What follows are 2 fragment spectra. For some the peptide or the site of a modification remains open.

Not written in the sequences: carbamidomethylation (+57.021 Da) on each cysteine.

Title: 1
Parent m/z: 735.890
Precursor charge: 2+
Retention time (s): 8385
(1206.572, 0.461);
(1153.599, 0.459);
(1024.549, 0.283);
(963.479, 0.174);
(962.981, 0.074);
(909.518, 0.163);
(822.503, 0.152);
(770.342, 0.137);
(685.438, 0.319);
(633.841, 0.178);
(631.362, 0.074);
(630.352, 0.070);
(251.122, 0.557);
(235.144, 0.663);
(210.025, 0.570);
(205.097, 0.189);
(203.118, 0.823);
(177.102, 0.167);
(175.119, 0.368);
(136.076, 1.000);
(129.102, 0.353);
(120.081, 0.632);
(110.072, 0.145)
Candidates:
#1 GFIEDSHANVLLR - 0.75
#2 GFLEDSHANVLLR - 0.25
Measured neutral mass: 1469.765 Da
Fragment annotation (first sequence):
ion	m/z
imm. H	110.072
imm. F	120.081
y1+	175.119
a2+	177.102
b2+	205.097
y11++	633.841
y6+	685.438
y7+	822.503
y8+	909.518
y9+	1024.549
y10+	1153.599

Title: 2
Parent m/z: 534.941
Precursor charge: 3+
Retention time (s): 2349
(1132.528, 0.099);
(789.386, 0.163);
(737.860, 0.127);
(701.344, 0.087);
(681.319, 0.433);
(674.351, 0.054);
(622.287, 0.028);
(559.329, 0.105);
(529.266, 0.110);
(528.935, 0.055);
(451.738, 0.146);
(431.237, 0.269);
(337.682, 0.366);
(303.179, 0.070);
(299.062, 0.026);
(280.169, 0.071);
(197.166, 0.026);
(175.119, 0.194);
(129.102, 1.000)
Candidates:
#1 KLTQDDLDDKQQR - 0.80
#2 KLTNEDLDDKQQR - 0.20
Measured neutral mass: 1601.801 Da
Fragment annotation (first sequence):
ion	m/z
y1+	175.119
y4++	280.169
y2+	303.179
y5++	337.682
y3+	431.237
y7++	451.738
p-H2O+++	528.935
p-NH3+++	529.266
y4+	559.329
y10-NH3++	622.287
y5+	674.351
y11++	681.319
b6+	701.344
y12++	737.860
y6+	789.386
y9+	1132.528

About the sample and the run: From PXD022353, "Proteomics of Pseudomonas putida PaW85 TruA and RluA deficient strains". Species: Pseudomonas putida KT2440. Experimental condition: strain: PaW85 (KT2440 isogenic); material: whole cells; genotype: wild type; medium: M9 glucose + casamino acids; time: mid-log phase. Cleaved with trypsin. The measurements were made on LTQ Orbitrap XL.